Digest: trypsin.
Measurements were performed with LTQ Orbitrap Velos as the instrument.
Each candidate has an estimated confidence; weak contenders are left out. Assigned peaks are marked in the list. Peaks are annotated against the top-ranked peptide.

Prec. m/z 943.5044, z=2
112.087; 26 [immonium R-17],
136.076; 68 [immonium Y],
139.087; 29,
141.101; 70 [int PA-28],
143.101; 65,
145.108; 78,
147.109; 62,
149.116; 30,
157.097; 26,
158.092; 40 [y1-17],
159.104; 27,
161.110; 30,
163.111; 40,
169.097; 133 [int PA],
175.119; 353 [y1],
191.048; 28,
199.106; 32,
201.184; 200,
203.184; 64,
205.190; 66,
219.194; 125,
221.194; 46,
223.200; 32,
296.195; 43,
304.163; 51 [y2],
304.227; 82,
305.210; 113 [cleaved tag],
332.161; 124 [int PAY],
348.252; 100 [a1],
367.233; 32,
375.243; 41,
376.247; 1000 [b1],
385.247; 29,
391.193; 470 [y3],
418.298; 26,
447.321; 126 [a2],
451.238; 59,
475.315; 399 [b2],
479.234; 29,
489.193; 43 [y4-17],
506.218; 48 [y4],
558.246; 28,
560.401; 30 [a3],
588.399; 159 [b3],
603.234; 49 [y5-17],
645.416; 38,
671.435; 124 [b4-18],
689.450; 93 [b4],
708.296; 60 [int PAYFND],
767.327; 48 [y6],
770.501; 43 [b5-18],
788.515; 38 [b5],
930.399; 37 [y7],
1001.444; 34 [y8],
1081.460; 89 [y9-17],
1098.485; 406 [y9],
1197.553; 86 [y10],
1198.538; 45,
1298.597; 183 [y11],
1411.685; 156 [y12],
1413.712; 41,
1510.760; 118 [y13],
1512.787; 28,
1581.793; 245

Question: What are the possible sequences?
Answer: [iTRAQ8plex]-AVITVPAYFNDSQ[Deamidated]R, probability 99%

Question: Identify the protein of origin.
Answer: Chaperone protein dnaK (dnaK, A0T0H7), residues 138 to 151 (shared; other genes: 1).